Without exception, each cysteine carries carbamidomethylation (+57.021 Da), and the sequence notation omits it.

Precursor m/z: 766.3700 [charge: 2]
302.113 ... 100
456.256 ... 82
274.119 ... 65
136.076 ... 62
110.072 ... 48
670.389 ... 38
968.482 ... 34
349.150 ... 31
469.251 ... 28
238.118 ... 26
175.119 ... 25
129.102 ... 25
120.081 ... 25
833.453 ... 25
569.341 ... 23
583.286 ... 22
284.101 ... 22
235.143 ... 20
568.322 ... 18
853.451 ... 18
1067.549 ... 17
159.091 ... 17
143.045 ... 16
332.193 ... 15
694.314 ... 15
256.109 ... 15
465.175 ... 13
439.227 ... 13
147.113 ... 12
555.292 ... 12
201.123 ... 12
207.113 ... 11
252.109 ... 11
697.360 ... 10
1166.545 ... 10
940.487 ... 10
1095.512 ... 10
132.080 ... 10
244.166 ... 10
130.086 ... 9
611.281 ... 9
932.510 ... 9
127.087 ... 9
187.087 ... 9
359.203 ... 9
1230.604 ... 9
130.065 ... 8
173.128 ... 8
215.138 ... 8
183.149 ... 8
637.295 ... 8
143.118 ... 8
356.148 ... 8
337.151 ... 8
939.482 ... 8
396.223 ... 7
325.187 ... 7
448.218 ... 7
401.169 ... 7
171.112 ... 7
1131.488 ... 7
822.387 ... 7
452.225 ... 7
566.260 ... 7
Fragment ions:
- b2, 302.113
- a2, 274.119
- imm(Y), 136.076
- imm(H), 110.072
- y9, 968.482
- y4, 469.251
- y1-H2O, 129.102
- b2-H2O, 284.101
- y5, 568.322
- y8, 853.451
- y10, 1067.549
- imm(W), 159.091
- y3, 332.193
- b3, 465.175
- y1, 147.113
- y2-NH3, 201.123
- int. HN, 252.109
- y6, 697.360
- y1-NH3, 130.086
- y11, 1230.604
- int. DGVE, 401.169
- y4-NH3, 452.225
Best match: N(deam)WYVDGVEVHNAK
ID confidence: probable, 85%
Modifications: deamidation on N1
Chemical formula: C69H98N18O22
Calculated mass: 1530.7103 Da
Error: +9.9 ppm
Bonds covered: 9 of 12
Observed mass: 1530.725 Da
Order not fixed by the main ion series: N1-W2, G6-V7, N11-A12

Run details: Biological source: Homo sapiens. Conditions of this sample: material: colon mucosa biopsy (sigmoid); clinical group: ulcerative colitis (non-inflamed tissue); method: nanoLC C18, Q Exactive Plus, positive DDA, label-free. Peptide fragmentation: HCD.